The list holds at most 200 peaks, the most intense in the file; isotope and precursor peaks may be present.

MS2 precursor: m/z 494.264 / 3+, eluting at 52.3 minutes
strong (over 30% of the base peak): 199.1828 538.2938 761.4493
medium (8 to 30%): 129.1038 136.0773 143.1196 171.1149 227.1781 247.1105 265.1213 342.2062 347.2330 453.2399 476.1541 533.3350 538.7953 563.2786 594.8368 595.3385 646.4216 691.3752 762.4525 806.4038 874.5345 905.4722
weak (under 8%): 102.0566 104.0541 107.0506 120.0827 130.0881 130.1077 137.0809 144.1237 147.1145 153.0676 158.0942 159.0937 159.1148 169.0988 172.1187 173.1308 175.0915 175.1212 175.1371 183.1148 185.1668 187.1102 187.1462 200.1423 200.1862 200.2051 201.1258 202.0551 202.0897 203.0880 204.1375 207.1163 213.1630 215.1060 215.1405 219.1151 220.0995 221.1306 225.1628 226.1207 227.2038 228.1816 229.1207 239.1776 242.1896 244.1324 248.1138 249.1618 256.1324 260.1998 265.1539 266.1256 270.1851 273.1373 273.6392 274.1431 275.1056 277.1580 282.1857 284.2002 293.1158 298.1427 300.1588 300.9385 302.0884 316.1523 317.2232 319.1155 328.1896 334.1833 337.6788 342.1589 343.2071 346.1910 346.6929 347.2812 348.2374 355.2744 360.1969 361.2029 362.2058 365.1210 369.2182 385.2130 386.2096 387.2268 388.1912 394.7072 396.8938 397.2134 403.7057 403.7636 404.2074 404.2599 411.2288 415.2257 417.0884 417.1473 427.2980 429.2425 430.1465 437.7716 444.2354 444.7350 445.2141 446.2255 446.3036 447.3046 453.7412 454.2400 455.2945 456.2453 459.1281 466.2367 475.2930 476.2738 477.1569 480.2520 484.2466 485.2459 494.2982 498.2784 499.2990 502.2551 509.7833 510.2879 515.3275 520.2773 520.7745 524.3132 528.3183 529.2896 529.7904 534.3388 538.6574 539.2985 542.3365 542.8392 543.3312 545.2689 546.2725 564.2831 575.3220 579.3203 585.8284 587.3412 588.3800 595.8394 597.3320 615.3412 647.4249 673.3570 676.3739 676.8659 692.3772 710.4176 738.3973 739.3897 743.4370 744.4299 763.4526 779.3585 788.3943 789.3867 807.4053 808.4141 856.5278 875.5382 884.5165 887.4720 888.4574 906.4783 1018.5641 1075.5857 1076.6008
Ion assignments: 175.12: y1 +R; 361.20: y2 +W; 563.28: y3 +W[Oxidation]; 691.38: y4 +K; 346.19: y4^2; 806.40: y5 +D; 403.71: y5^2; 905.47: y6 +V; 453.24: y6^2; 1018.56: y7 +L; 509.78: y7^2; 1075.59: y8 +G; 538.29: y8^2; 594.84: y9^2 +L; 396.89: y9^3; 676.37: y10^2 +Y; 293.12: b2 +EY; 158.09: y1-NH3; 545.27: y3-H2O; 337.68: y4-NH3^2; 788.39: y5-H2O; 444.24: y6-H2O^2; 529.29: y8-H2O^2; 585.83: y9-H2O^2; 275.11: b2-H2O; 388.19: b3-H2O; 445.21: b4-H2O; 102.06: a1; 265.12: a2; 270.19: GLV internal; 284.20: LGL internal; 328.19: LVD internal; 385.21: GLVD internal; 136.08: imm Y; 159.09: imm W; 137.08: imm Y 13C; 266.13: a2 13C; 346.69: y4^2 13C; 362.21: y2 13C; 404.21: y5^2 13C; 444.74: y6-H2O^2 13C; 453.74: y6^2 13C; 454.24: y6^2 13C2; 510.29: y7^2 13C; 529.79: y8-H2O^2 13C; 538.80: y8^2 13C; 539.30: y8^2 13C2; 546.27: y3-H2O 13C; 564.28: y3 13C; 595.34: y9^2 13C; 595.84: y9^2 13C2; 692.38: y4 13C; 807.41: y5 13C; 808.41: y5 13C2; 906.48: y6 13C
Rank 1: EYLGLVDKW[Oxidation]WR (confidence 0.90)
Monoisotopic mass: 1479.7510 Da
Explained intensity: 34%
Bonds covered: 10 of 10
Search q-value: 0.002
Neutral mass: 1479.770 Da

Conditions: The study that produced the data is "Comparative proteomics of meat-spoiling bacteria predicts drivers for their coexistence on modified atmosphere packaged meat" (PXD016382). The sample: material: bacterial cells; medium: meat simulation medium; time: exponential growth phase. enzyme=trypsin. Instrument used: Q Exactive HF-X. Fragmentation used: HCD.